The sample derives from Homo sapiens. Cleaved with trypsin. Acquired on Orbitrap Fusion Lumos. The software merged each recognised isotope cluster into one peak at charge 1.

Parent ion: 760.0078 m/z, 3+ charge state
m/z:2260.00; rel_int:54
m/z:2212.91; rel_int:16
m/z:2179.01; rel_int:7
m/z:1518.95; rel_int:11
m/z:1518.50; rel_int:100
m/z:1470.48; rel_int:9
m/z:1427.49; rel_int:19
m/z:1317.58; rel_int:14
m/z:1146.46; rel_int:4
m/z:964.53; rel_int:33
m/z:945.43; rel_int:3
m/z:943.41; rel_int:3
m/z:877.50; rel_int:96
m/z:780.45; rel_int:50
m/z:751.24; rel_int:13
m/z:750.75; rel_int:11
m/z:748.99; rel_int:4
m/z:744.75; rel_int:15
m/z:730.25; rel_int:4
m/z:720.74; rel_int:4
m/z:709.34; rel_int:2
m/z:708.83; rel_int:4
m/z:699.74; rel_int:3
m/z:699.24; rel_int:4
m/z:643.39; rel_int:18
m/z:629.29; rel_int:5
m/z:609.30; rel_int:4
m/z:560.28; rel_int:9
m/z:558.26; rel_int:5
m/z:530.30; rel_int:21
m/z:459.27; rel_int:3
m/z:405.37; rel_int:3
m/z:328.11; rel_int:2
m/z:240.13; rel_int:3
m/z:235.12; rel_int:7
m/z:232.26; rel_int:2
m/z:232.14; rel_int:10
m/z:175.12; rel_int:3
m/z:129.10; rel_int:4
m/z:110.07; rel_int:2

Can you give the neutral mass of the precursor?
In daltons, 2277.002, from (m/z − 1.00728) × 3.

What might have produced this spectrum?
QMEKDETVSDC[+47.9847]SPHIANIGR (90%)

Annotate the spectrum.
H immonium: 110.07
y1: 175.12
y2: 232.14
int(PH): 235.12
y4: 459.27
y5: 530.30
y10^2: 558.26
y6: 643.39
y13^2: 708.83
y7: 780.45
y8: 877.50
b8-H2O: 943.41
y17^2: 945.43
y9: 964.53
b10-NH3: 1146.46
y12: 1317.58